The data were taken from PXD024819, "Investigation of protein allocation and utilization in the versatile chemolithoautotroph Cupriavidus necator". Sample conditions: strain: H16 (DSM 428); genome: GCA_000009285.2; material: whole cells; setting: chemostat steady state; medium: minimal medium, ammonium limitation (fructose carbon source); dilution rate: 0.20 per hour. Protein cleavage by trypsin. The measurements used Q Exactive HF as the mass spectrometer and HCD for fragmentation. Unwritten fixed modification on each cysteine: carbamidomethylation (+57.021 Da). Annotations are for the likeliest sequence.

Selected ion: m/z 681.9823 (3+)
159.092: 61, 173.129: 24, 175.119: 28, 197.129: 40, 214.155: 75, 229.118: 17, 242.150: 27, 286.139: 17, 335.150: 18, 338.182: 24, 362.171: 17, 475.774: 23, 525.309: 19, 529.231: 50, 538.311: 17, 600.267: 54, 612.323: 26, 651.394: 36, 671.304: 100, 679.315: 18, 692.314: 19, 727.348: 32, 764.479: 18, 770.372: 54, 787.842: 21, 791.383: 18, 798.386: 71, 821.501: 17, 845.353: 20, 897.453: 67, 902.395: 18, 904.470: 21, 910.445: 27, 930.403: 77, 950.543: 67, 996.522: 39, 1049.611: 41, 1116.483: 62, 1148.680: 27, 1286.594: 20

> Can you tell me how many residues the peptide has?
A total of 18 residues.

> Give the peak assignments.
175.12 -> y1 +R, 335.15 -> y2 +C, 529.23 -> y4 +GH, 600.27 -> y5 +A, 671.30 -> y6 +A, 770.37 -> y7 +V, 930.40 -> y8 +C, 1116.48 -> y9 +W, 1286.59 -> y11 +GL, 679.32 -> y12^2 +A, 787.84 -> y14^2 +GC, 845.35 -> y15^2 +D, 242.15 -> b2 +QI, 910.45 -> b9-H2O, 214.16 -> a2, 229.12 -> internal-LD, 286.14 -> internal-LDG, 159.09 -> W immonium

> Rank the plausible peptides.
QILDGCAGLWCVAAGHCR
Confidence in the match: 0.99

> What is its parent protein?
Aspartate aminotransferase family protein (aptA, Q0KEZ8), residues 46 to 63.

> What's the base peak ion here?
Ion: y6. m/z: 671.304. Corresponds to the last 6 residues (AAGHCR), charge 1+.

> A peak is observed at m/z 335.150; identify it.
m/z 335.150, ion y2, the last 2 residues (CR), charge 1+.

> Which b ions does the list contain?
b2.